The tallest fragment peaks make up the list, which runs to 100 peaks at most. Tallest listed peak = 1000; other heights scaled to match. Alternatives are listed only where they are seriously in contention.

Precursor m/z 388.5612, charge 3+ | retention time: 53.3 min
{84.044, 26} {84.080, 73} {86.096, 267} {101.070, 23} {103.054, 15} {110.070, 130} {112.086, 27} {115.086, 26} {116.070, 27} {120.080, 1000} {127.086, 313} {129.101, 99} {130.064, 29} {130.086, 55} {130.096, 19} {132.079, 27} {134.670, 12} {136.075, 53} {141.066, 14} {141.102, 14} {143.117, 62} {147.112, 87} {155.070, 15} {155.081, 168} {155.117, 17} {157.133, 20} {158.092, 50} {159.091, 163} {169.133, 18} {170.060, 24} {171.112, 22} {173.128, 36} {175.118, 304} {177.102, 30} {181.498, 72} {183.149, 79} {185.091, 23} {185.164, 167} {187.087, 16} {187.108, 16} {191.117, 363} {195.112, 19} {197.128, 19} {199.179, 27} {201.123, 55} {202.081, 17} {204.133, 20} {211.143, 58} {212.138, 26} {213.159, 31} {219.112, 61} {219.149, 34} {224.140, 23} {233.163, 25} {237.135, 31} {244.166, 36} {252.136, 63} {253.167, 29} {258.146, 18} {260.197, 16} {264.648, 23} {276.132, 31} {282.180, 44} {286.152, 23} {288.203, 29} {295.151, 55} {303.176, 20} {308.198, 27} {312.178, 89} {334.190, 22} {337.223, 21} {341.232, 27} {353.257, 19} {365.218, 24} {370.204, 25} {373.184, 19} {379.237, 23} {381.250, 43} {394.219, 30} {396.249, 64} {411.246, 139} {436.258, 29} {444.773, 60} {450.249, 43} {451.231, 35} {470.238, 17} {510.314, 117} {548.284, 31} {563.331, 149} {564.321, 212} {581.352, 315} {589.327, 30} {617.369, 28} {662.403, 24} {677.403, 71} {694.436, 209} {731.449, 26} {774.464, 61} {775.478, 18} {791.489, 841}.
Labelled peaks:
F immonium: 120.080
y7: 791.489
a2: 191.117
y5: 581.352
internal GP-CO: 127.086
y1: 175.118
L/I immonium: 86.096
y5-NH3: 564.321
y6: 694.436
internal GP: 155.081
y3: 411.246
H immonium: 110.070
y4: 510.314
y2: 312.178
internal PL-CO: 183.149
y6-NH3: 677.403
y7²⁺: 396.249
internal AV-CO: 143.117
b2: 219.112
y7-NH3: 774.464
y8²⁺: 444.773
internal PL: 211.143
y2-NH3: 295.151
y1-NH3: 158.092
internal PLA: 282.180
internal PLAV: 381.250
internal VH: 237.135
b3: 276.132
y3-NH3: 394.219
y8-NH3²⁺: 436.258
R-NH3 immonium: 112.086
internal PPL: 308.198
internal GPPL: 365.218
internal AV: 171.112
b4: 373.184
internal PP: 195.112
b5: 470.238
Best match: AFGPPLAVVHR - 99%
PTMs: none
Elemental formula: C55H86N16O12
Matched intensity: 71%
Bond coverage: 9 of 10
Species: Toxoplasma gondii

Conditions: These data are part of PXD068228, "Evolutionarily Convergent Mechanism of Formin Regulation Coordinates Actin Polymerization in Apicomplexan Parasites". The sample analysed here came from Toxoplasma gondii ME49. Conditions of this sample: strain: ME49; extract: in-gel tryptic digest. The sample was digested using trypsin. Instrument for these spectra: Orbitrap Eclipse.